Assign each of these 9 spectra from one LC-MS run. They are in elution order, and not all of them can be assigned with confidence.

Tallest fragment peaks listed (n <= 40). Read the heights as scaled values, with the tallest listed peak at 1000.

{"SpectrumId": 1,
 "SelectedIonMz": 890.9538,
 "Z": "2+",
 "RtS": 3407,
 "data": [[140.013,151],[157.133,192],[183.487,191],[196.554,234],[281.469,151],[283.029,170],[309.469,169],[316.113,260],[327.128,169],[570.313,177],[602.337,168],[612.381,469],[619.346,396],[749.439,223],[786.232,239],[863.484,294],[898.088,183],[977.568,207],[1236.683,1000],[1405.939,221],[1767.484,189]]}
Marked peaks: y6+ (612.381); y7+ (749.439); y8+ (863.484); y10++ (570.313); y11+ (1236.683); b3+ (316.113)
Top hit: DAEQTPYINHPIGVAR 90%
Calculated monoisotopic mass: 1779.8904 Da; Explained intensity: 44%; Protein: Guanosine-3',5'-bis(diphosphate) 3'-pyrophosphohydrolase MESH1 (HDDC3, A0A671U510); Protein's organism: Sparus aurata

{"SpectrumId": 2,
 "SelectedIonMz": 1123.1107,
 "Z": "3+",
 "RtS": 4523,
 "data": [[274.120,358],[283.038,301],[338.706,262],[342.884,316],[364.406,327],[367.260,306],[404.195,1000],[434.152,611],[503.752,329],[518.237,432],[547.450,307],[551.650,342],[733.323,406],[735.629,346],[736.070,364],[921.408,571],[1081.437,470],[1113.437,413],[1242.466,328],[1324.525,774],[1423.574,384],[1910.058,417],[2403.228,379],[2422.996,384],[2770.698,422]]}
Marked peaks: y3+ (404.195); y4+ (518.237); y6+ (733.323); y8+ (921.408); y9+ (1081.437); y11+ (1324.525); y12+ (1423.574); b2+ (274.120); b3+ (434.152); b9+ (1113.437)
Top hit: C[+57.0215]LC[+57.0215]PTGFNYEQGGGGC[+57.0215]ADVNEC[+57.0215]STSQNPC[+57.0215]K 90%
Calculated monoisotopic mass: 3366.3104 Da; Explained intensity: 51%; Protein: Fibrillin-1 (FBN1, A0A671W8Z4); Protein's organism: Sparus aurata

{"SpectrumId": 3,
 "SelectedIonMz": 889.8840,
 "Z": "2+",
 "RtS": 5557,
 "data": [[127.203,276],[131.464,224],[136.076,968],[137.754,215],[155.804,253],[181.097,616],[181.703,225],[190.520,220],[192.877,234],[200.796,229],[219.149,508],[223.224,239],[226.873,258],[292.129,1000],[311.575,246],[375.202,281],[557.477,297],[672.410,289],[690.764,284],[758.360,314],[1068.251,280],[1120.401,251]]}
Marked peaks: y5+ (758.360); b3+ (375.202); a2+ (219.149); Imm-Y (136.076)
Top hit: VFQEC[+57.0215]NNESFWYR 60%

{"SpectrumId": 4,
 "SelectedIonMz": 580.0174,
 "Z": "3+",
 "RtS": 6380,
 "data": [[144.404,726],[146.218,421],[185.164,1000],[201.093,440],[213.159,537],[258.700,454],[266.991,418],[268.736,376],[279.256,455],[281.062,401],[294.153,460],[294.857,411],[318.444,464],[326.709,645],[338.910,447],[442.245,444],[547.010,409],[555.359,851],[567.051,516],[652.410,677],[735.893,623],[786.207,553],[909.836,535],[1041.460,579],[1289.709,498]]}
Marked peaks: y5+ (555.359); y6+ (652.410); y6++ (326.709); b2+ (213.159); a2+ (185.164)
Top hit: VLIQVGHEPLPPILGR 60%

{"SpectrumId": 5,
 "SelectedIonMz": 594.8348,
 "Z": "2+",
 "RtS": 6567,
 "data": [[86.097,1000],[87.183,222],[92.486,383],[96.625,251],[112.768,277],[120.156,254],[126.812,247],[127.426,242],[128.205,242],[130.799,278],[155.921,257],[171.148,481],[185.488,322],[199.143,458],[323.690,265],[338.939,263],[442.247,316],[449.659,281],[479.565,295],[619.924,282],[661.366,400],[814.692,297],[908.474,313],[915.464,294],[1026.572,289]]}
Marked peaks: y5+ (661.366); b2+ (199.143); a2+ (171.148); Imm-L/I (86.097)
Top hit: VVITDLFPER 60%

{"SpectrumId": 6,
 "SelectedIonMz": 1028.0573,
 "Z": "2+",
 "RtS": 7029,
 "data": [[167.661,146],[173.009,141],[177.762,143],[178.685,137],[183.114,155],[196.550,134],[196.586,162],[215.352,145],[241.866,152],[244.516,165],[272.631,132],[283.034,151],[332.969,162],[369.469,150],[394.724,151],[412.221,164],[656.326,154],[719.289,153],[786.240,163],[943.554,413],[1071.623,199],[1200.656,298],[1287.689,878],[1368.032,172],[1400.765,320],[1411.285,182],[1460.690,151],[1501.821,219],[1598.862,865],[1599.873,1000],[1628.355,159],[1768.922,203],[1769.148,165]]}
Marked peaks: y8+ (943.554); y9+ (1071.623); y10+ (1200.656); y11+ (1287.689); y12+ (1400.765); y13+ (1501.821); y14+ (1598.862); b2-H2O+ (183.114); int PTLSEQ (656.326); y14+ 13C (1599.873)
Top hit: LSAANPTLSEQSVNILLER 90%
Calculated monoisotopic mass: 2054.1008 Da; Explained intensity: 56%; Protein: Serine hydrolase like (A0A671YHP6); Protein's organism: Sparus aurata

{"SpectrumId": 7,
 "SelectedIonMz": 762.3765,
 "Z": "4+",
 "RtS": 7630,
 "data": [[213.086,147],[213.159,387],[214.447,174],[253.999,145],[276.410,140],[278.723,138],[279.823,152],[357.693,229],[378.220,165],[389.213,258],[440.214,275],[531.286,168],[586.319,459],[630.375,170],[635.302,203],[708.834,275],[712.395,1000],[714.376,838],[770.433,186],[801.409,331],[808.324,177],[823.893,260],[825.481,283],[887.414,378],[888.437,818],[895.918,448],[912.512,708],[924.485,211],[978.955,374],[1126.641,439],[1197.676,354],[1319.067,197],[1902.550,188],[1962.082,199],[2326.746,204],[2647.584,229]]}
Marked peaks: y3+ (389.213); y6+ (714.376); y6++ (357.693); y7+ (801.409); y8+ (888.437); b11++ (635.302); b12++ (708.834); b14++ (823.893); b16++ (895.918); b18-H2O++ (978.955); int PDLN (440.214)
Top hit: EFGVHFLSQSHFMVGSPSALSSPDLNQK 90%
Calculated monoisotopic mass: 3045.4655 Da; Explained intensity: 38%; Protein: Aspartate dehydrogenase domain-containing protein (aspdh, A0A671VRU8); Protein's organism: Sparus aurata

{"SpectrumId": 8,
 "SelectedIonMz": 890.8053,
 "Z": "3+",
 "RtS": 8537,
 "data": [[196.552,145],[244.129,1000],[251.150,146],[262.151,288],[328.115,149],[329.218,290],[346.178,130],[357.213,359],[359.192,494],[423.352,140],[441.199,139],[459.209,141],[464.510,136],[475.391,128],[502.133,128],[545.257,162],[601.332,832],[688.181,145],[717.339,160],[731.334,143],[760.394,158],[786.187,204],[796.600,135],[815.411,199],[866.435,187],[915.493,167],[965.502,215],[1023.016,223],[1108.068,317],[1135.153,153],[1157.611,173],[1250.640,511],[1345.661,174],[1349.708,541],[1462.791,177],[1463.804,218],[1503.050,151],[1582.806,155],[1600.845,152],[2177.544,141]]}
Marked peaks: y2+ (262.151); y5+ (601.332); y8+ (915.493); y11+ (1250.640); y12+ (1349.708); y13+ (1462.791); y19++ (1023.016); y21++ (1108.068); y22++ (1157.611); b3+ (244.129); b4+ (357.213); a4+ (329.218); int HI (251.150); int GIST (359.192); y13+ 13C (1463.804)
Top hit: TAALVGISTAADHIVTSFNSLPIESR 90%
Calculated monoisotopic mass: 2669.4024 Da; Explained intensity: 60%; Protein: Palmitoyl-protein thioesterase ABHD10, mitochondrial (ABHD10, A0A671TV69); Protein's organism: Sparus aurata

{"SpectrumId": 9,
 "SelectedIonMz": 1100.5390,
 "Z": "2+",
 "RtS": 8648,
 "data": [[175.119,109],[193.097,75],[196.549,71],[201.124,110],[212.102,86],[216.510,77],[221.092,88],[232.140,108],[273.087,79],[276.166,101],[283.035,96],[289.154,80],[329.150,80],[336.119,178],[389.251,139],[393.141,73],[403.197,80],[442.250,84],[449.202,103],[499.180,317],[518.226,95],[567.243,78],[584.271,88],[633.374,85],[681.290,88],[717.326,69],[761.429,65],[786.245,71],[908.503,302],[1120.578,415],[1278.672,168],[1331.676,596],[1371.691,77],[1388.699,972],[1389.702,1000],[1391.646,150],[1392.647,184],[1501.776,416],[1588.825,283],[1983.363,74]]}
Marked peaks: y1+ (175.119); y2+ (276.166); y3+ (389.251); y5+ (633.374); y6+ (761.429); y7+ (908.503); y9+ (1120.578); y11+ (1331.676); y12+ (1388.699); y13+ (1501.776); y14+ (1588.825); b2+ (221.092); b4+ (499.180); b6-H2O+ (681.290); a2+ (193.097); int LS (201.124); int PN (212.102); int GYD (336.119); int GYDL (449.202); y12+ 13C (1389.702)
Top hit: YGYDLSLGPNPDFQMLLTR 98%
Calculated monoisotopic mass: 2199.0670 Da; Explained intensity: 75%; Protein: Pyridoxal phosphate homeostasis protein (PLPBP, A0A671TTM1); Protein's organism: Sparus aurata

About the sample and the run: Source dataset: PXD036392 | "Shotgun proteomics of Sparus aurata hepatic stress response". The material is from Sparus aurata. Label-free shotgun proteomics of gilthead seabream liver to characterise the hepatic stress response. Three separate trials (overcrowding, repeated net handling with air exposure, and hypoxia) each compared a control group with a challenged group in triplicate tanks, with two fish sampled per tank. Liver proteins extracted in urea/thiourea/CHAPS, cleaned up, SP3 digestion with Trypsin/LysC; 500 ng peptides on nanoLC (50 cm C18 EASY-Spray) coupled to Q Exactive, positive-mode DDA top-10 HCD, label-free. Enzymatic digestion was performed using trypsin. Measurements were performed with Q Exactive as the instrument.